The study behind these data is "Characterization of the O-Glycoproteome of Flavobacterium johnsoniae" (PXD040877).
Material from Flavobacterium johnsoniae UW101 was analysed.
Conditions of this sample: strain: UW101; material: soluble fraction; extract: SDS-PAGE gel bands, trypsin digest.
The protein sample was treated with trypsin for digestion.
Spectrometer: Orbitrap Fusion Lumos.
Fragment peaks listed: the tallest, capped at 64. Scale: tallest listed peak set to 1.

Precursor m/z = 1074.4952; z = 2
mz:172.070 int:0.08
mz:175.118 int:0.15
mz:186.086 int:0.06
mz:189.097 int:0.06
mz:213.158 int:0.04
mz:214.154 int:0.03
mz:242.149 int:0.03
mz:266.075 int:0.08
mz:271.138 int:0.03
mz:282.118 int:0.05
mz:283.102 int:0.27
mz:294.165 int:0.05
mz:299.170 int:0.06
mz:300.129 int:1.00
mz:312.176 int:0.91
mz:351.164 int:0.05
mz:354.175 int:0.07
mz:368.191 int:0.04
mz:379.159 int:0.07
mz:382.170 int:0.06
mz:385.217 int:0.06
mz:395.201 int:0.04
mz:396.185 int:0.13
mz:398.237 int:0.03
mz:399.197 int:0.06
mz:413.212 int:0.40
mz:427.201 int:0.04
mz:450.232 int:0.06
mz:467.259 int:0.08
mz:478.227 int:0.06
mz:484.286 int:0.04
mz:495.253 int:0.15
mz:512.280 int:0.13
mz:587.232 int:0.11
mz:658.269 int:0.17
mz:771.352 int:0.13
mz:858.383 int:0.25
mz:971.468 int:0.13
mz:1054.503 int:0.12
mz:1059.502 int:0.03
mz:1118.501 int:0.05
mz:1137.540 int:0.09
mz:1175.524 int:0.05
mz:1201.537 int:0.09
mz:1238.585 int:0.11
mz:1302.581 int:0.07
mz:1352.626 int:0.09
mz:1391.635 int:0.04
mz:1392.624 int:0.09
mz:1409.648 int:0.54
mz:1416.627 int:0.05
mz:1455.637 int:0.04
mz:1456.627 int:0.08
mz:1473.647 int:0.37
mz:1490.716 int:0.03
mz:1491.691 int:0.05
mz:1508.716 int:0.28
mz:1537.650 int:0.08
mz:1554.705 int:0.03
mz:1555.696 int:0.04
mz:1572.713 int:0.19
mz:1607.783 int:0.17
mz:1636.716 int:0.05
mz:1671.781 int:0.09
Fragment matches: 175.118 (y1), 312.176 (y2), 427.201 (y3), 587.232 (y4), 658.269 (y5), 771.352 (y6), 858.383 (y7), 971.468 (y8), 1118.501 (y9), 1537.650 (y13), 1636.716 (y14), 172.070 (b2), 300.129 (b3), 413.212 (b4), 512.280 (b5), 1490.716 (b14), 294.165 (y2-H2O), 1054.503 (y9-CH4SO), 1201.537 (y10-CH4SO), 1302.581 (y11-CH4SO), 1416.627 (y12-CH4SO), 1473.647 (y13-CH4SO), 1572.713 (y14-CH4SO), 1671.781 (y15-CH4SO), 282.118 (b3-H2O), 283.102 (b3-NH3), 395.201 (b4-H2O), 396.185 (b4-NH3), 495.253 (b5-NH3), 385.217 (a4), 484.286 (a5), 186.086 (int GQ), 213.158 (int IV), 214.154 (int QI-CO), 242.149 (int QI), 271.138 (int VGN), 299.170 (int GQI), 398.237 (int GQIV)
Candidate sequences:
1) NGQIVVGNTM[Oxidation]M[Oxidation]LSLAC[Carbamidomethyl]DHR 99%
Modifications: oxidation on M10, oxidation on M11 and carbamidomethylation on C16; Precursor error: -7.6 ppm; Matched intensity: 71%; Backbone bonds with an ion: 14 of 18